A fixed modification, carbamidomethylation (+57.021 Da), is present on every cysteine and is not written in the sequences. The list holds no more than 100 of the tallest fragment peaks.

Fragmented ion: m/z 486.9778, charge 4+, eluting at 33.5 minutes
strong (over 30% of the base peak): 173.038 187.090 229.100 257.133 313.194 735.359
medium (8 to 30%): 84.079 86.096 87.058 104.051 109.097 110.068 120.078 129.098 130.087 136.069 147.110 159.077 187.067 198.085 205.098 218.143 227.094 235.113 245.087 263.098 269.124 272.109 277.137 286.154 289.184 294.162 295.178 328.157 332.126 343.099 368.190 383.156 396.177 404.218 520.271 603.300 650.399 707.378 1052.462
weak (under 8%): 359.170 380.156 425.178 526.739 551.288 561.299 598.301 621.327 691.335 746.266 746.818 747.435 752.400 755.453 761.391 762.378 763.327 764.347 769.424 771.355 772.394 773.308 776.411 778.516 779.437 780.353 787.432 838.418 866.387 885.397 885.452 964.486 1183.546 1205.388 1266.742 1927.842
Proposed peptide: HRPETNMADLDNFDAAK
Est. probability: 99%
Competing matches: none in contention
Elemental formula: C81H125N25O29S | Calculated mass: 1943.8796 Da | Share of listed intensity explained: 39% | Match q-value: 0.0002 | Measured neutral mass: 1943.882 Da
Identified fragments: y1 +K 147.110, y2 +A 218.143, y3 +A 289.184, y4 +D 404.218, y5 +F 551.288, y7 +DN 780.353, y16³⁺ 603.300, b2 +HR 294.162, b4 +PE 520.271, b5 +T 621.327, b6 +N 735.359, b6²⁺ 368.190, b7 +M 866.387, b9 +AD 1052.462, b9²⁺ 526.739, b13²⁺ 771.355, y1-NH3 130.087, y7-H2O 762.378, y7-NH3 763.327, b2-NH3 277.137, b6-H2O²⁺ 359.170, b7-NH3²⁺ 425.178, a1 110.068, a7 838.418, internal PET 328.157, imm(K-NH3) 84.079, imm(L/I) 86.096, imm(N) 87.058, imm(M) 104.051, imm(F) 120.078

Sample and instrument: Cleavage enzyme: trypsin.